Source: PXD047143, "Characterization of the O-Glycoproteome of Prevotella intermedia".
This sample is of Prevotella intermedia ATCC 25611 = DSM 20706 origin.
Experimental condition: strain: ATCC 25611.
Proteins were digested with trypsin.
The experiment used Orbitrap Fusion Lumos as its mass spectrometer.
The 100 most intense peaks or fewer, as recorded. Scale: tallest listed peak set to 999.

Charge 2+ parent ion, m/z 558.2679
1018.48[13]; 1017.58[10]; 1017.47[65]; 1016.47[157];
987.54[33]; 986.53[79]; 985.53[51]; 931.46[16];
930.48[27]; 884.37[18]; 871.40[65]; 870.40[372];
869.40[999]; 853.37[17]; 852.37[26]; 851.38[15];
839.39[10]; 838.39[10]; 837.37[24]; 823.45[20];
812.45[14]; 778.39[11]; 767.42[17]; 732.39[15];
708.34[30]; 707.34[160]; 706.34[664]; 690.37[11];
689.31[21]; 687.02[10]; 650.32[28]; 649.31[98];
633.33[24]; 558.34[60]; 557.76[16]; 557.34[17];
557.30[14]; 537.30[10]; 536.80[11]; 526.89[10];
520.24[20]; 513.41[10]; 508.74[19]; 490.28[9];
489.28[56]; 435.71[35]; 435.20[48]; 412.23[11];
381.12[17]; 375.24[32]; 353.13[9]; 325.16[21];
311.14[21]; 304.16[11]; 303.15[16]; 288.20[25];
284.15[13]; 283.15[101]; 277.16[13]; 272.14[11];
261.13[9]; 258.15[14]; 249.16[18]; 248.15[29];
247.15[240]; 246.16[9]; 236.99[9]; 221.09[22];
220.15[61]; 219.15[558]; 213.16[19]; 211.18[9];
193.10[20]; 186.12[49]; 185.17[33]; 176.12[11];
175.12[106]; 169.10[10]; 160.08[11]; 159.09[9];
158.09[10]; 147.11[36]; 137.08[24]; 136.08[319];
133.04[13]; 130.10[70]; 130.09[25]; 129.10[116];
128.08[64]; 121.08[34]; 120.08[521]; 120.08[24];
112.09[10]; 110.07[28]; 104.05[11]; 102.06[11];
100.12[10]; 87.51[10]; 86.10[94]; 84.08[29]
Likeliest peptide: VFYGC[Carbamidomethyl]NSLR 0.99
Mods: carbamidomethylation on C5
Error: -1.5 ppm
Cleavages seen: 8 of 8
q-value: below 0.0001
Order not fixed by the main ion series: none
Peak identities: 869.40 y(7), 706.34 y(6), 219.15 a(2), 120.08 imm F, 870.40 y(7) M+1, 136.08 imm Y, 247.15 b(2), 707.34 y(6) M+1, 1016.47 y(8), 175.12 y(1), 283.15 internal FY-CO, 649.31 y(5), 86.10 imm L/I, 871.40 y(7) M+2, 1017.47 y(8) M+1, 220.15 a(2) M+1, 489.28 y(4), 435.20 y(7) 2+, 435.71 y(7) 2+ M+1, 121.08 imm F M+1, 375.24 y(3), 708.34 y(6) M+2, 248.15 b(2) M+1, 650.32 y(5) M+1, 852.37 y(7)-NH3, 288.20 y(2), 137.08 imm Y M+1, 221.09 internal YG, 325.16 y(5) 2+, 689.31 y(6)-NH3, 311.14 internal FY, 193.10 internal YG-CO, 508.74 y(8) 2+, 853.37 y(7)-NH3 M+1, 381.12 internal YGC[Carbamidomethyl], 851.38 y(7)-H2O, 133.04 imm C(cam), 284.15 internal FY-CO M+1, 1018.48 y(8) M+2, 176.12 y(1) M+1, 112.09 imm R-NH3, 158.09 y(1)-NH3, 490.28 y(4) M+1